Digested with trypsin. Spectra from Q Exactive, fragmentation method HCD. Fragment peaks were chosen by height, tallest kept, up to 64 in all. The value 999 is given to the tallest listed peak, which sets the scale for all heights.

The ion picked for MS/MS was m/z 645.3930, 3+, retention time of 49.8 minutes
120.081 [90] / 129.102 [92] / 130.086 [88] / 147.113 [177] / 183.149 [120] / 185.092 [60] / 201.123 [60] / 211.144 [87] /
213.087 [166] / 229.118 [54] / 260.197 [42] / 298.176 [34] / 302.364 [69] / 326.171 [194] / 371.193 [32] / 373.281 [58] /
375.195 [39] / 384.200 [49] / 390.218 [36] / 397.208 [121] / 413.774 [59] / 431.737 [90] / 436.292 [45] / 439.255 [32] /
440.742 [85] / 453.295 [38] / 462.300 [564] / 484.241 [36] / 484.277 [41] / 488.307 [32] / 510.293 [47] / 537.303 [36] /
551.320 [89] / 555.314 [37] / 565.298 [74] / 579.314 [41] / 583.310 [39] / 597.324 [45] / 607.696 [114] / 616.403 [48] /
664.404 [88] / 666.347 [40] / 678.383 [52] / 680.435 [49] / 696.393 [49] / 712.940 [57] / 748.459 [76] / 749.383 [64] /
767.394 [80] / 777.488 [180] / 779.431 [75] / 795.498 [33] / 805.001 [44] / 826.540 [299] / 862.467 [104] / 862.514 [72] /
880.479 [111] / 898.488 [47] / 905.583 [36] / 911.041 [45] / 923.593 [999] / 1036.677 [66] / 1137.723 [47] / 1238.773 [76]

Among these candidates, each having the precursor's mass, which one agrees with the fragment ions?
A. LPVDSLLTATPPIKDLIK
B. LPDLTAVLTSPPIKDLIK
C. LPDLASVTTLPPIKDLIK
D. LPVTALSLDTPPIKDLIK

Best fit: C
Matched b and y ion counts: 12 for A, 16 for B, 24 for C and 13 for D.

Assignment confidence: very strong
Interpreted peaks: 147.11 y1, 260.20 y2, 373.28 y3, 488.31 y4, 616.40 y5, 826.54 y7, 413.77 y7 2+, 923.59 y8, 462.30 y8 2+, 1036.68 y9, 1137.72 y10, 1238.77 y11, 712.94 y13 2+, 748.46 y14 2+, 805.00 y15 2+, 862.51 y16 2+, 911.04 y17 2+, 607.70 y17 3+, 211.14 b2, 326.17 b3, 439.26 b4, 510.29 b5, 597.32 b6, 696.39 b7, 898.49 b9, 129.10 y1-H2O, 130.09 y1-NH3, 905.58 y8-H2O, 453.30 y8-H2O 2+, 579.31 b6-H2O, 678.38 b7-H2O, 779.43 b8-H2O, 880.48 b9-H2O, 183.15 a2, 298.18 a3, 185.09 int PD-CO, 201.12 int VT, 213.09 int PD, 229.12 int DL, 397.21 int PDLA, 436.29 int PPIK, 484.24 int PDLAS, 551.32 int PPIKD, 583.31 int PDLASV, 664.40 int PPIKDL, 680.44 int PIKDLI